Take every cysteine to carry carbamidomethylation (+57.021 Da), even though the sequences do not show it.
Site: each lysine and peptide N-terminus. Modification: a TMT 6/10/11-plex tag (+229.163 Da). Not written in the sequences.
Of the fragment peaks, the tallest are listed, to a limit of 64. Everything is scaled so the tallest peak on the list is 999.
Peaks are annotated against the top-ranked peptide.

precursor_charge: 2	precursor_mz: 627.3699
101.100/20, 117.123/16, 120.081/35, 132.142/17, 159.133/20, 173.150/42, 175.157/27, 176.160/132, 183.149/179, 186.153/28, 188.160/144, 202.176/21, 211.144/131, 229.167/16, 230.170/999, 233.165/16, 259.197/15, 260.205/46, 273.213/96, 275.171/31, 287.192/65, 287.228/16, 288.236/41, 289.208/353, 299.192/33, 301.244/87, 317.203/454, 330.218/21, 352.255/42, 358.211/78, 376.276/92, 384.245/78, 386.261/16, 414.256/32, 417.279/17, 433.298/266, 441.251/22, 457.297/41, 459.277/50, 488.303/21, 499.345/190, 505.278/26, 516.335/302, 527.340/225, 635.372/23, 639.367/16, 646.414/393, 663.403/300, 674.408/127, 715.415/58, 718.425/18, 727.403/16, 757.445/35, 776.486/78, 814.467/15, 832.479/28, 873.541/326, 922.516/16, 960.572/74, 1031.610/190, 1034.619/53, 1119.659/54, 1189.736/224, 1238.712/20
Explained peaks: 376.28 = y1 +K | 433.30 = y2 +G | 727.40 = y4 +FM[Oxidation] | 317.20 = b1 +S | 414.26 = b2 +P | 527.34 = b3 +L | 674.41 = b4 +F | 516.34 = y3-CH4SO | 663.40 = y4-CH4SO | 776.49 = y5-CH4SO | 873.54 = y6-CH4SO | 757.45 = b5-CH4SO | 814.47 = b6-CH4SO | 289.21 = a1 | 386.26 = a2 | 499.35 = a3 | 646.41 = a4 | 358.21 = internal-PLF | 120.08 = immonium F | 230.17 = cleaved tag
Shortlist:
1) SPLFM[Oxidation]GK, probability 0.99
Monoisotopic mass: 1252.7255 Da | Error: -0.2 ppm | Explained intensity: 65% | Bonds covered: 6 of 6 | Protein match: Alpha-1-antitrypsin (SERPINA1, P01009)

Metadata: Sampled organism(s): Homo sapiens. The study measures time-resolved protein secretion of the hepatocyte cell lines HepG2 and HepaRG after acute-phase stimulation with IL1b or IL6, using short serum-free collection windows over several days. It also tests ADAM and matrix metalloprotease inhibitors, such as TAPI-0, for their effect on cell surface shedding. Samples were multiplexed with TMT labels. Sample details: material: secretome (cell culture supernatant). Peptides were produced with trypsin as the protease. The peptides were measured on Q Exactive.